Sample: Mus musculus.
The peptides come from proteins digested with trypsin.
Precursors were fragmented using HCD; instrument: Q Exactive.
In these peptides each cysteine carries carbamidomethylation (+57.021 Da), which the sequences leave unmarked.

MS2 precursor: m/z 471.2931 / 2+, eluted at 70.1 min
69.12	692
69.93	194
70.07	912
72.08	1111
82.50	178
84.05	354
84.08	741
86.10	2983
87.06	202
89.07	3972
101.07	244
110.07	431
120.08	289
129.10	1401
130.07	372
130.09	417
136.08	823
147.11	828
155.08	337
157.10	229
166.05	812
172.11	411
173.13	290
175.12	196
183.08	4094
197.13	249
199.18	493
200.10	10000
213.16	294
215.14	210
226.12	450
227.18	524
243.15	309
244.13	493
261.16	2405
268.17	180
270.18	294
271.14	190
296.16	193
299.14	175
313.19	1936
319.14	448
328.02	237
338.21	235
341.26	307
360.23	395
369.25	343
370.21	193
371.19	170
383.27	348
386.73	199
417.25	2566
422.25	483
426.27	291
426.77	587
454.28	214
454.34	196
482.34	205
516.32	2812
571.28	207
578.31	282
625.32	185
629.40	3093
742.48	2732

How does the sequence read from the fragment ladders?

The precursor ion at m/z 471.2931 carries charge 2+, so its neutral mass is 940.572 Da.

Take water plus a proton (19.018) as the start and read the y series from the C-terminus:
y1 147.11: +128.09 = K
y2 261.16: +114.05 = N
y3 360.23: +99.07 = V
y4 417.25: +57.02 = G
y5 516.32: +99.07 = V
y6 629.40: +113.08 = L/I
y7 742.48: +113.08 = L/I
From the last y ion up to MH+: 199.10 = maybe A + Q; order not shown

b series, read from the N-terminus, beginning at a proton (1.007):
b2 200.10: +199.09 = maybe A + Q; order not shown
b3 313.19: +113.09 = L/I
b4 426.27: +113.08 = L/I

From these steps alone: [199.09 Da]LLVGVNK. L stands for leucine or isoleucine, which have the same mass.

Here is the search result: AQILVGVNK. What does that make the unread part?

199.09: AQ, 199.096 by calculation
Calculated mass 940.571 Da; observed 940.572 Da.

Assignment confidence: 0.99
Labelled peaks: 72.08 -> immonium V, 84.05 -> immonium Q-NH3, 84.08 -> immonium K-NH3, 86.10 -> immonium L/I, 87.06 -> immonium N, 101.07 -> immonium Q, 129.10 -> y_1-H2O, 130.09 -> y_1-NH3, 147.11 -> y_1, 157.10 -> int. VG, 172.11 -> a_2, 183.08 -> b_2-NH3, 199.18 -> int. IL-CO, 200.10 -> b_2, 213.16 -> int. LV, 227.18 -> int. IL, 243.15 -> y_2-H2O, 244.13 -> y_2-NH3, 261.16 -> y_2, 270.18 -> int. LVG, 271.14 -> int. GVN, 296.16 -> b_3-NH3, 313.19 -> b_3, 360.23 -> y_3, 369.25 -> int. LVGV, 370.21 -> int. VGVN, 383.27 -> int. ILVG, 417.25 -> y_4, 426.27 -> b_4, 516.32 -> y_5, 629.40 -> y_6, 742.48 -> y_7